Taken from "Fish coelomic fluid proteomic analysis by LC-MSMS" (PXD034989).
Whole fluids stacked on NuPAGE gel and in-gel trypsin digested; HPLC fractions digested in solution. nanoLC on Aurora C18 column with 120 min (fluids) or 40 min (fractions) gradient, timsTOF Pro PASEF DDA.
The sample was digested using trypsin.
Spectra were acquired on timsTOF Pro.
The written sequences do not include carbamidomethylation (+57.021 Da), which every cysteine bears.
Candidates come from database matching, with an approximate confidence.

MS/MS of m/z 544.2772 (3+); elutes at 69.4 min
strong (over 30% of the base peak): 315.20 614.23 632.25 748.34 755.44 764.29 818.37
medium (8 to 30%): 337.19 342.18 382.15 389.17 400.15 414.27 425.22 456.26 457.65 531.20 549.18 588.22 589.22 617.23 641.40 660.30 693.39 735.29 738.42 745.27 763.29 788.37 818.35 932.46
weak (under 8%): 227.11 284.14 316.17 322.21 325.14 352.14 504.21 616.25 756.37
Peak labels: 315.20 is y3 +PAK, 414.27 is y4 +V, 641.40 is y6 +LN, 755.44 is y7 +N, 400.15 is b3 +HFD, 531.20 is b4 +M, 632.25 is b5 +T, 763.29 is b6 +M, 382.15 is b6++, 738.42 is y7-NH3, 614.23 is b5-H2O, 745.27 is b6-H2O, 735.29 is a6, 342.18 is int NLN
Top hit: HFDMTMINLNVPAK, probability 90%
PTMs: none
Theoretical neutral mass: 1629.8007 Da
Mass error: +5.5 ppm
Explained intensity: 51%
Backbone bonds with an ion: 8 of 13
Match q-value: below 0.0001
Protein match: DBH-like monooxygenase protein 2 homolog (LOC113120504, A0A6P6RLI1)
Protein positions: 191-204
Observed mass: 1629.810 Da
Order taken from the database: H1-D3, L9-N10, P12-K14